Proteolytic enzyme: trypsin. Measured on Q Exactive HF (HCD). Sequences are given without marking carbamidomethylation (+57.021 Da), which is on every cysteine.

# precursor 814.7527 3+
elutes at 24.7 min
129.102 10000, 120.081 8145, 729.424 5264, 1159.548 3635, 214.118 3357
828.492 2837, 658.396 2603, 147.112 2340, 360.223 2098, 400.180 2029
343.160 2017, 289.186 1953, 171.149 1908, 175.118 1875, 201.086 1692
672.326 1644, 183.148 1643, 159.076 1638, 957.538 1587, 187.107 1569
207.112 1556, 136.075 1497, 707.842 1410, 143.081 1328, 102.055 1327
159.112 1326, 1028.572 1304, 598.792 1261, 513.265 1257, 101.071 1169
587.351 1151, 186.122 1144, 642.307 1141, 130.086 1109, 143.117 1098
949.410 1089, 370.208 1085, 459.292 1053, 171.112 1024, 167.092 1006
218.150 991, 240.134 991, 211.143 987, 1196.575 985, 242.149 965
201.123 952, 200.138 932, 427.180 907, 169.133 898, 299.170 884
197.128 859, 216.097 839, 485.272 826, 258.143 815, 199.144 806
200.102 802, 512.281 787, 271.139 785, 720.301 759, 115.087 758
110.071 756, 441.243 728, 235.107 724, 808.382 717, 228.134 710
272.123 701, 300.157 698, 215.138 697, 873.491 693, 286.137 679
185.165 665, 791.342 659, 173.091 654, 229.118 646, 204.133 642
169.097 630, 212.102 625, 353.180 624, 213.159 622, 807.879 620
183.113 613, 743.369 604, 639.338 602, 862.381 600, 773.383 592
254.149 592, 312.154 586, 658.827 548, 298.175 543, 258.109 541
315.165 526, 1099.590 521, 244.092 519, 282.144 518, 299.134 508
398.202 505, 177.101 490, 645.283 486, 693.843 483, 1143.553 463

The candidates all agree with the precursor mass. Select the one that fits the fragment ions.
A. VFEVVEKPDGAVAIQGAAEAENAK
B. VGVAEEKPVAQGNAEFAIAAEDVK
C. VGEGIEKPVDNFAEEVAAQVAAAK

C, peptide VGEGIEKPVDNFAEEVAAQVAAAK. Compare the matched b and y ions: 2 for A, 1 for B and 13 for C.

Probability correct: 90%
Competing matches: VGEGIEKPVDNFEAEVAAQVAAAK [10%]
Fragment matches, taking the likeliest candidate: Imm-Q at 101.071, Imm-E at 102.055, Imm-F at 120.081, a2 at 129.102, y1-17 at 130.086, y1 at 147.112, y2-18 at 200.138, y2-17 at 201.123, int AAA at 214.118, y2 at 218.150, int VAA at 242.149, int GEG at 244.092, a3 at 258.143, int AAQ at 271.139, int EGI-18 at 282.144, b3 at 286.137, y3 at 289.186, int AQV at 299.170, int EGI at 300.157, int PVD at 312.154, a4 at 315.165, b4 at 343.160, y4 at 360.223, int VAAQ at 370.208, y5 at 459.292, y6 at 587.351, y8 at 729.424, b14^2+ at 743.369, b15^2+ at 807.879, b15^2+ iso1 at 808.382, y9 at 828.492, y10 at 957.538